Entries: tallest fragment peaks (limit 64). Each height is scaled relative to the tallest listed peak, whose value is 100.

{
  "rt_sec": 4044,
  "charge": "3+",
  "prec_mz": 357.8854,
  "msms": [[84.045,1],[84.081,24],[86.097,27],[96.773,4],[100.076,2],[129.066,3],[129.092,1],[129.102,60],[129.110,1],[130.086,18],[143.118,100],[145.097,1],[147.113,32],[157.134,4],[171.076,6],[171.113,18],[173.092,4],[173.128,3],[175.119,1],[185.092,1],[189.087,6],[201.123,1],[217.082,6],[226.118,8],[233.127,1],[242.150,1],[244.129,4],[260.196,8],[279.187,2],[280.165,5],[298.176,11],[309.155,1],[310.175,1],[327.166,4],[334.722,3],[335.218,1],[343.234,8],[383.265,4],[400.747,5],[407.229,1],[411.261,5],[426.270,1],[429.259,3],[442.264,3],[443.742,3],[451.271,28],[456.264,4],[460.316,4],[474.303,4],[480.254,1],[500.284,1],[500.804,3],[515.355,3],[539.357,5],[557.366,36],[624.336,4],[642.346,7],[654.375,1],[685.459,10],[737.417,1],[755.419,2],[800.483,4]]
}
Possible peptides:
1) AVTDKPSLIK, probability 65%
2) AVTDKPSIIK, probability 35%
These differ only by I and L, which have the same mass.
Measured neutral mass: 1070.634 Da
Peak labels under the best match: {"84.081": "imm K-NH3", "86.097": "imm L/I", "129.102": "y1-H2O", "130.086": "y1-NH3", "143.118": "a2", "147.113": "y1", "171.113": "b2", "173.128": "internal VT-CO", "185.092": "internal PS", "189.087": "internal TD-CO", "201.123": "internal VT", "217.082": "internal TD", "244.129": "internal DK", "260.196": "y2", "279.187": "y5++", "280.165": "internal PSL-H2O", "298.176": "internal PSL", "334.722": "y6-NH3++", "335.218": "y6-NH3++ isotope", "343.234": "y6++", "400.747": "y7++", "411.261": "internal PSLI", "426.270": "internal KPSL", "442.264": "y8-H2O++", "451.271": "y8++", "460.316": "y4", "500.804": "y9++", "539.357": "y5-H2O", "557.366": "y5", "685.459": "y6", "800.483": "y7"}

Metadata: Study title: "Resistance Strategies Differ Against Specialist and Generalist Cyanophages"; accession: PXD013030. Proteins were subjected to digestion with trypsin. Acquisition: HCD on Q Exactive.